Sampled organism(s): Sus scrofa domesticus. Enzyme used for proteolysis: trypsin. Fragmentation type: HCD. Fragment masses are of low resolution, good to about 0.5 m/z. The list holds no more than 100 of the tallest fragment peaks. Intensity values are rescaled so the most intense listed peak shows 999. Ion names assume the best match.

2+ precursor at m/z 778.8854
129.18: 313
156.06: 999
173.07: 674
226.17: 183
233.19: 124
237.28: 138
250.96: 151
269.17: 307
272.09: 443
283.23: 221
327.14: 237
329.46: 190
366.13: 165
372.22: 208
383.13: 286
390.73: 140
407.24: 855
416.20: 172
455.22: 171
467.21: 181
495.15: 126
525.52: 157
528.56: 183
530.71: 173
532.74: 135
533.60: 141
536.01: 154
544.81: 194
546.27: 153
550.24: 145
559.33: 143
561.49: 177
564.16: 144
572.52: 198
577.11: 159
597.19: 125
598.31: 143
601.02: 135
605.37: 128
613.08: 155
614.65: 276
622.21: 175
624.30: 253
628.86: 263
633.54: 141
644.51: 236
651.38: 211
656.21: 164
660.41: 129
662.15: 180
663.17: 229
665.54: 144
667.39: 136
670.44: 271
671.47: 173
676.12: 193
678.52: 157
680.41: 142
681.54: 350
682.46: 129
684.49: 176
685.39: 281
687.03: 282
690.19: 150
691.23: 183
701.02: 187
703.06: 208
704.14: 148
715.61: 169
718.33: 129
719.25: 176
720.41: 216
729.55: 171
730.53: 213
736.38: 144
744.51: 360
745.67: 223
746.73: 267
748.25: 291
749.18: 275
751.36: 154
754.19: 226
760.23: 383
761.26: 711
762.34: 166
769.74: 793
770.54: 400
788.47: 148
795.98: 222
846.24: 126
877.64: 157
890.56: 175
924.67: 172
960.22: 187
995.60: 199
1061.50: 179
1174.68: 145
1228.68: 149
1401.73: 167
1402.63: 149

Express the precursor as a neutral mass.
The calculation (m/z − 1.00728) × 2 returns 1555.756 Da.

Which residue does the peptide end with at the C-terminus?
Histidine, H.

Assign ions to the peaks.
156.06 (y1); 769.74 (prec-H2O++); 173.07 (a2); 269.17 (y2); 383.13 (y3); 1061.50 (b10); 890.56 (y7); 455.22 (b5-H2O); 1401.73 (b13); 366.13 (y3-NH3); 1402.63 (b13 isotope); 1228.68 (y11); 1174.68 (b11); 667.39 (b7)

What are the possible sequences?
TVQGSGHQEHINIH (confidence 99%)

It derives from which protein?
Cortactin (CTTN, A0A8D1GNZ1), residues 112 to 125; the same sequence is also encoded elsewhere (other genes: 16).